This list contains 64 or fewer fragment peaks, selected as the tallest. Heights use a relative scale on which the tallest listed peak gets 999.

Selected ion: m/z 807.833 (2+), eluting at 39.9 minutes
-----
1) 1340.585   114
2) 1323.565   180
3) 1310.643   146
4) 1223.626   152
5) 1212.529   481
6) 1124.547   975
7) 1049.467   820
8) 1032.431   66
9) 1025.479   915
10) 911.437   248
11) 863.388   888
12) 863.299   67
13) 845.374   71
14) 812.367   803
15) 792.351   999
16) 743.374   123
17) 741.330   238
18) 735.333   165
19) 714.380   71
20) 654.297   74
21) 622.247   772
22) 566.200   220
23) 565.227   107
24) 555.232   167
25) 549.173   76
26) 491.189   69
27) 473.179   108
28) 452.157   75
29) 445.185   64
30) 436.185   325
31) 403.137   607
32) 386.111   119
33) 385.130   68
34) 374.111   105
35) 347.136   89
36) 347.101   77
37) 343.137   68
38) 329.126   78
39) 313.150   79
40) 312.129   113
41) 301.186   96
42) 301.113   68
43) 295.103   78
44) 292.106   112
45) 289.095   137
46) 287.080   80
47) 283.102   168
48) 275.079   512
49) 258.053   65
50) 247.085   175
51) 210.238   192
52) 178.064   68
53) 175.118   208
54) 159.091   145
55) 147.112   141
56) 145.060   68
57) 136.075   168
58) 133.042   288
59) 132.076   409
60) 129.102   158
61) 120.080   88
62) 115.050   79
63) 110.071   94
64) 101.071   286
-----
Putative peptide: NC(cam)QYWAGIGEC(cam)EK
Confidence in the match: fairly confident
PTMs: carbamidomethylation on C2 and carbamidomethylation on C11 | Molecular formula: C68H99N19O23S2 | Calculated monoisotopic mass: 1613.6603 Da | Backbone bonds with an ion: 10 of 12 | From protein: Metalloendopeptidase (LOC116298933, A0A6P8I607) | Position in protein: 306-318 | Precursor neutral mass: 1613.651 Da | Stretches of unproven order: N1-C2, C11-E12
Assignments:
m/z 147.112: y1
m/z 436.185: y3
m/z 565.227: y4
m/z 622.247: y5
m/z 735.333: y6
m/z 792.351: y7
m/z 863.388: y8
m/z 1049.467: y9
m/z 1212.529: y10
m/z 1340.585: y11
m/z 275.079: b2
m/z 403.137: b3
m/z 566.200: b4
m/z 129.102: y1-H2O
m/z 845.374: y8-H2O
m/z 1323.565: y11-NH3
m/z 258.053: b2-NH3
m/z 385.130: b3-H2O
m/z 386.111: b3-NH3
m/z 549.173: b4-NH3
m/z 1032.431: b9-H2O
m/z 247.085: a2
m/z 289.095: C(cam)Q internal
m/z 347.101: GEC(cam) internal
m/z 452.157: C(cam)QY internal
m/z 101.071: Q immonium
m/z 133.042: C(cam) immonium
m/z 136.075: Y immonium
m/z 159.091: W immonium

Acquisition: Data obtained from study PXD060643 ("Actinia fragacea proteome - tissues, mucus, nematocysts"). The sample was taken from Actinia fragacea. Experimental condition: extract: SDT buffer protein extract, trypsin digest. The peptides result from digestion with trypsin. The instrument was Q Exactive HF.